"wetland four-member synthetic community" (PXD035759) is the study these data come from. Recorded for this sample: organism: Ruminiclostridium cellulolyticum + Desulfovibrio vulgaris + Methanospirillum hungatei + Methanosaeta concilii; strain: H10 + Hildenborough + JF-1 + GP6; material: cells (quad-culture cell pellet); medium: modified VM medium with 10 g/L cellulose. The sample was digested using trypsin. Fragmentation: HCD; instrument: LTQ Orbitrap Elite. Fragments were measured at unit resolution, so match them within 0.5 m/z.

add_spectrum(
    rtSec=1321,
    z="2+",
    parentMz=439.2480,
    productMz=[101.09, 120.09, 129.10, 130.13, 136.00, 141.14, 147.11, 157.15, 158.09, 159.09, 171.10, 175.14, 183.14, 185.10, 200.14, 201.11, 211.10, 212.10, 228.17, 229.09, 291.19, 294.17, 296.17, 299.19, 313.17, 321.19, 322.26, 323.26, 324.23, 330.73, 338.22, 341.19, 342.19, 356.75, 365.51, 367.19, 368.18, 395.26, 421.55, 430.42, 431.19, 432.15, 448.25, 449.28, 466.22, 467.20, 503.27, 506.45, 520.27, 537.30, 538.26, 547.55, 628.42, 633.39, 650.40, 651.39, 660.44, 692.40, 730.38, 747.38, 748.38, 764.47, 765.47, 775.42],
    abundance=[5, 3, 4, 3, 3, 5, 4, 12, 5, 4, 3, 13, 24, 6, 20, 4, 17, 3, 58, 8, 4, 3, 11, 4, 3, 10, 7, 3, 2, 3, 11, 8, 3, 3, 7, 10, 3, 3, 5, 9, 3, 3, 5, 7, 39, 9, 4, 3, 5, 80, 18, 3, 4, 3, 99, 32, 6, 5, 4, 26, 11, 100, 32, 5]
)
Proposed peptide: INLAQYR [very strong, 99%]
Modifications: none; Calculated mass: 876.4818 Da; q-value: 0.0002; Species: Ruminiclostridium cellulolyticum; Measured neutral mass: 876.481 Da; Order taken from the database: none
Interpreted peaks: y1-H2O at 157.15, y1 at 175.14, a2 at 200.14, b2-NH3 at 211.10, b2 at 228.17, a3 at 313.17, y2-NH3 at 321.19, y2 at 338.22, b3 at 341.19, b4-NH3 at 395.26, prec-H2O^2 at 430.42, y3-H2O at 448.25, y3-NH3 at 449.28, y3 at 466.22, y3 M+1 at 467.20, y4-NH3 at 520.27, y4 at 537.30, y4 M+1 at 538.26, y5-NH3 at 633.39, y5 at 650.40, y5 M+1 at 651.39, y6-NH3 at 747.38, y6-NH3 M+1 at 748.38, y6 at 764.47, y6 M+1 at 765.47